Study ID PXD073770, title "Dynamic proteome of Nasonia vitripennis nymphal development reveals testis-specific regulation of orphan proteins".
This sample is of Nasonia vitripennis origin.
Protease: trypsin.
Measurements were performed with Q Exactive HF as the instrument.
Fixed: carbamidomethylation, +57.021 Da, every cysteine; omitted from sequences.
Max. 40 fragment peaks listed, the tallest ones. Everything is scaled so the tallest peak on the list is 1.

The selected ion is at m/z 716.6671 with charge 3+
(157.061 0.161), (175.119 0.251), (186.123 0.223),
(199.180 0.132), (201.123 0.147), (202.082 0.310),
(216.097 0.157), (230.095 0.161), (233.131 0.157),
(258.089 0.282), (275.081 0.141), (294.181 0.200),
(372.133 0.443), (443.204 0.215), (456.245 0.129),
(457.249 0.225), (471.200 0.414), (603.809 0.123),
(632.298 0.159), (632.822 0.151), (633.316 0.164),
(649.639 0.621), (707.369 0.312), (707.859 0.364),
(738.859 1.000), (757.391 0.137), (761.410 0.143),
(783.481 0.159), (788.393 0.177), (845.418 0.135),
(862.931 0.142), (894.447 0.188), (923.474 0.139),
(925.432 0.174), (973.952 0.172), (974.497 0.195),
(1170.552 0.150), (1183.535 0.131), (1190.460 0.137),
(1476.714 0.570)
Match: SNPCNVPDLEQHQTYAFK - firm
PTMs: only the fixed ones
Elemental formula: C93H138N26O31S
Theoretical neutral mass: 2146.9742 Da
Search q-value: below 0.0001
Observed mass: 2146.979 Da
Order taken from the database: S1-N2, P7-D8, L9-Q11, Q13-A16, F17-K18
Peak identities:
y12++ 738.859
y16+++ 649.639
y12 1476.714
internal NPC 372.133
internal PCNV 471.200
b2 202.082
y2 294.181
y7 894.447
y13++ 788.393
y15++ 925.432
y16++ 973.952
y10++ 632.822
y6 757.391
y14++ 845.418